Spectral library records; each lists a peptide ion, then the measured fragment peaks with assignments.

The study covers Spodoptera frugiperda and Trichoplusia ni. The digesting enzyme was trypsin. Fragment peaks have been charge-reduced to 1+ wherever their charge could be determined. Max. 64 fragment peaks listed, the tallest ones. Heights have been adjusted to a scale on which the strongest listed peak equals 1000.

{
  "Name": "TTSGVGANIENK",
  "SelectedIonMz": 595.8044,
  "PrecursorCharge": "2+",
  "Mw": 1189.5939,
  "data": {"110.0716": 368, "112.0760": 128, "129.1023": [647, "y1-H2O"], "130.0864": [1000, "y1-NH3"], "136.0759": 121, "147.1127": [352, "y1"], "153.1021": 144, "157.0972": [389, "int GV"], "159.0765": 132, "171.0763": 79, "175.1081": [708, "a2"], "175.1196": 130, "181.0963": 107, "185.0920": [433, "b2-H2O"], "187.1440": 142, "199.0713": 91, "199.1077": 88, "199.1803": 83, "200.1025": 78, "200.1391": [74, "int NI-CO"], "203.1029": [420, "b2"], "203.1218": 510, "209.1067": 69, "216.1337": 66, "226.1185": 187, "228.0978": 118, "228.1336": [73, "int NI"], "231.1158": 66, "243.1092": [191, "int GAN"], "244.1297": [141, "y2-NH3"], "245.0957": 174, "261.1558": [416, "y2"], "272.1239": [130, "b3-H2O"], "284.1725": 84, "328.1979": 105, "329.1458": [167, "b4-H2O"], "341.1922": 100, "347.1549": [80, "b4"], "356.1934": [135, "int GANI"], "372.1882": [255, "y3-H2O"], "390.1972": [216, "y3"], "447.2473": 66, "469.2069": 77, "479.2458": 88, "485.2348": [98, "b6-H2O"], "503.2833": [148, "y4"], "541.3112": 99, "612.3496": 99, "617.3272": [167, "y5"], "688.3630": [122, "y6"], "713.3942": 127, "714.3994": 203, "728.3613": [92, "y7-NH3"], "745.3828": [840, "y7"], "797.4344": 108, "844.4502": [111, "y8"], "861.4283": 114, "876.4786": 75, "893.4821": 83, "894.4882": 389, "901.4684": [237, "y9"], "940.4738": 172, "958.4845": 647, "988.5037": [357, "y10"]}
}
Confidence: confident

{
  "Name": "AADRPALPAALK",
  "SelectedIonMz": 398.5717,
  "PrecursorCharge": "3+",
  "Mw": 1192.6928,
  "data": {"110.0716": 188, "115.0869": [373, "a2"], "120.0810": 593, "129.1024": [637, "y1-H2O"], "130.0864": [534, "y1-NH3"], "136.0758": 151, "141.1022": 215, "143.0815": [188, "b2"], "143.1180": 797, "147.1128": [640, "y1"], "157.1335": 87, "169.0972": 415, "171.1129": 232, "175.1194": 219, "177.1023": 517, "183.1493": 81, "185.1649": 740, "207.1129": 221, "212.1030": 232, "213.1599": 153, "240.1343": [748, "int PAA"], "253.0753": 217, "255.1088": 88, "261.1555": 116, "281.0699": 194, "325.2260": 191, "331.2341": [281, "y3"], "340.1984": 89, "341.1822": 141, "353.2186": [186, "int ALPA"], "358.2084": 938, "379.2085": 144, "402.2763": 239, "414.2098": [208, "b4"], "440.2234": [82, "int ADRP"], "471.2927": 228, "485.3088": 124, "492.2937": 122, "499.3240": [1000, "y5"], "511.2627": [173, "b5"], "515.3304": 110, "553.3087": 76, "554.3045": [708, "a6"], "582.2992": [950, "b6"], "586.3190": 356, "593.3418": 154, "594.2952": 358, "596.3515": 109, "654.3576": 90, "658.3669": 108, "667.3881": [575, "a7"], "682.3511": 103, "695.3832": [223, "b7"], "699.4036": 198, "721.3999": 135, "764.4384": [80, "a8"], "792.4373": [228, "b8"], "835.4769": [90, "a9"], "863.4725": [191, "b9"], "877.5281": 79, "936.5995": [83, "y9"], "948.5597": 83, "1051.6259": [125, "y10"], "1122.6650": [124, "y11"]}
}
Confidence: confident

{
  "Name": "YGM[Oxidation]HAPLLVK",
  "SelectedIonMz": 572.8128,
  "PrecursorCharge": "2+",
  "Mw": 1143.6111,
  "data": {"110.0717": [740, "imm(H)"], "115.0870": 91, "120.0811": 112, "124.0397": 87, "129.1026": [759, "y1-H2O"], "130.0865": [686, "y1-NH3"], "136.0759": [761, "imm(Y)"], "147.1130": [1000, "y1"], "153.1024": 87, "156.0769": 112, "158.0925": 79, "159.0918": 81, "166.0613": 112, "171.1494": 352, "173.1288": 78, "175.1192": 408, "183.1495": [95, "int PL-CO"], "195.0759": 133, "199.1443": 96, "201.1050": 78, "209.1042": [152, "int HA"], "211.1442": [165, "int PL"], "212.1032": 183, "221.0908": [90, "b2"], "228.1708": [80, "y2-H2O"], "239.1138": 74, "244.1658": 175, "246.1814": [289, "y2"], "249.0986": 117, "249.1599": 251, "258.1445": 92, "267.1091": 148, "276.1536": 88, "304.1274": [78, "b3-CH4SO"], "314.1688": 78, "324.2280": [132, "int PLL"], "341.1546": 88, "359.2650": [80, "y3"], "368.1262": [83, "b3"], "377.1983": 109, "402.2298": 92, "477.1897": 78, "484.2320": 103, "500.2650": 120, "508.2440": 109, "512.2260": [225, "b5-CH4SO"], "540.8143": [83, "parent-CH4SO^2"], "548.2261": [121, "a5"], "569.4028": [254, "y5"], "576.2221": [301, "b5"], "640.4390": [187, "y6"], "702.3362": 111, "718.3807": 299, "722.3623": [112, "b7-CH4SO"], "758.3687": [119, "a7"], "777.4996": [279, "y7"], "786.3596": [185, "b7"], "835.4465": [103, "b8-CH4SO"], "896.4188": 96, "899.4437": [107, "b8"], "900.4138": 73, "917.5566": [85, "y9-CH4SO"], "945.4583": 167, "1128.4852": 104}
}
Confidence: confident